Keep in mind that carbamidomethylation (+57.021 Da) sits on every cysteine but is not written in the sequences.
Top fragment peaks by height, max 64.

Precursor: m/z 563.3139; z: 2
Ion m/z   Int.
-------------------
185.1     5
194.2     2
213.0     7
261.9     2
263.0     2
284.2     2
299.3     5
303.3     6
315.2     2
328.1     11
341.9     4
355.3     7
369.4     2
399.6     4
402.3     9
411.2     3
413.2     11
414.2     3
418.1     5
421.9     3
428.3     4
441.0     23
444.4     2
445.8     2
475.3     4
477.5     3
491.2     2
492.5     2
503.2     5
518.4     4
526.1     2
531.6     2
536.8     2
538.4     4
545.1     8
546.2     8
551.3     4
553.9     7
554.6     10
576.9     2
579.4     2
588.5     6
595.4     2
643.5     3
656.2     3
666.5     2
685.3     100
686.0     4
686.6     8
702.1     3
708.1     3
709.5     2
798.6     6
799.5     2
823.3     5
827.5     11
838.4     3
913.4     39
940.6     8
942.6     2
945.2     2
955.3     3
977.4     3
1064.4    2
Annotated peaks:
303.3,y2
418.1,y3
685.3,y6
399.6,y7++
913.4,y8
213.0,b2
328.1,b3
441.0,b4
538.4,b5
595.4,b6
823.3,b8
185.1,a2
413.2,a4
554.6,precursor-H2O++
Likeliest peptide: LVDLPGIDQR
Confidence in the match: 0.99
Mods: none
Formula: C49H84N14O16
Theoretical neutral mass: 1124.6190 Da
Mass error: -5.1 ppm
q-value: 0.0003
Precursor neutral mass: 1124.613 Da

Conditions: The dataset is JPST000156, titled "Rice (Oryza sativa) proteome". The biological source of the sample is Oryza sativa. Recorded for this sample: material: undifferentiated cultured cells; extract: tryptic digest; fraction: IEF fraction 1. Protease: trypsin. Note that the instrument was LTQ Orbitrap. Fragment masses are of low resolution, good to about 0.5 m/z.